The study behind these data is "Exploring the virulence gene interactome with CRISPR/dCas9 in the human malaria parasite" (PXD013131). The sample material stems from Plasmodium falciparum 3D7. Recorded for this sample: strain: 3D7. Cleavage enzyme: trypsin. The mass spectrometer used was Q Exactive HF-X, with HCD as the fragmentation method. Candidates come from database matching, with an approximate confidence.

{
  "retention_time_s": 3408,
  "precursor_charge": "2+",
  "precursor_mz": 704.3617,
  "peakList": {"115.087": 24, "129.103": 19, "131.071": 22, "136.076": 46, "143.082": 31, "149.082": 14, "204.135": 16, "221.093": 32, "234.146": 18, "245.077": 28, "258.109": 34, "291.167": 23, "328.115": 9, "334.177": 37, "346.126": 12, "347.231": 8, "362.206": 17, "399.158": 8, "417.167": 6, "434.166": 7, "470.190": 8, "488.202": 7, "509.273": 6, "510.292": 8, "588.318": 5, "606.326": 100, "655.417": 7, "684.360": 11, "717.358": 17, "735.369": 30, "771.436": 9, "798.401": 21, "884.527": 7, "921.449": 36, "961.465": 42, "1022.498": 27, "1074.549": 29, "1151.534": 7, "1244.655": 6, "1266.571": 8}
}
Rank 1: YGILYNSSYISK
Probability correct: 0.99
Alternatives: none found
Modifications: none
Monoisotopic mass: 1406.7082 Da
Share of listed intensity explained: 35%
Cleavages seen: 9 of 11
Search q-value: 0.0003
From protein: Nucleolar protein 56 (PF3D7_1118500, Q8III3)
Neutral mass: 1406.709 Da
Assignments: 234.15 y2 | 347.23 y3 | 510.29 y4 | 684.36 y6 | 798.40 y7 | 961.47 y8 | 1074.55 y9 | 1244.66 y11 | 221.09 b2 | 334.18 b3 | 129.10 y1-H2O | 136.08 imm Y
Further peaks fit a co-eluting peptide: AADETWEPFASGK, 2+, precursor 704.82. Ions: 143.08 b2 | 204.14 y2 | 258.11 b3 | 291.17 y3 | 362.21 y4 | 488.20 b5 | 509.27 y5 | 606.33 y6 | 735.37 y7 | 921.45 y8 | 1022.50 y9 | 1151.53 y10 | 1266.57 y11